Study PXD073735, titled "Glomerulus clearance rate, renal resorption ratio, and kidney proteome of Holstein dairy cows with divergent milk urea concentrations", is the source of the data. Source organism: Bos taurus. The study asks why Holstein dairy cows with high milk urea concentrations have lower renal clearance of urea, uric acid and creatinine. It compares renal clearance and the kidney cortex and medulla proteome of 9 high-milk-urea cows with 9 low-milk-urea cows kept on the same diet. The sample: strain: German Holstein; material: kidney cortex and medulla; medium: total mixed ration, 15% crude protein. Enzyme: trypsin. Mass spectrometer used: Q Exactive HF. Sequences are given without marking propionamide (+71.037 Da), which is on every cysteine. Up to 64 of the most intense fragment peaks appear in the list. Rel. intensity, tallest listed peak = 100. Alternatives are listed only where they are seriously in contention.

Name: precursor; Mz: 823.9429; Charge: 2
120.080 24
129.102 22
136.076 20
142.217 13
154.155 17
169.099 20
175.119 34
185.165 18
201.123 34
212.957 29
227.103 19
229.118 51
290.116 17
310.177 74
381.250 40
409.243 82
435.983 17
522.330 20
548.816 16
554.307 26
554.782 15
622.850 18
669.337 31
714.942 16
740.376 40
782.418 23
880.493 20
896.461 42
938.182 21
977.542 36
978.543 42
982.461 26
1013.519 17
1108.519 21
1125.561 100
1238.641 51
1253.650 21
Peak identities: [(175.119, "y_1"), (554.307, "y_4"), (669.337, "y_5"), (782.418, "y_6"), (896.461, "y_7"), (1125.561, "y_9"), (1238.641, "y_10"), (310.177, "b_3"), (409.243, "b_4"), (522.330, "b_5"), (554.782, "y_9-NH3(2+)"), (381.250, "a_4"), (201.123, "internal ID-CO"), (229.118, "internal ID")]
First choice: (-17.03)-QVVVITQNIDELHR (prob. 0.99)
Molecular formula: C72H119N21O23; Intensity explained: 55%; Protein: NAD-dependent protein deacylase sirtuin-5, mitochondrial (SIRT5, Q3ZBQ0); Position in protein: 134-147; Taxon: Bos taurus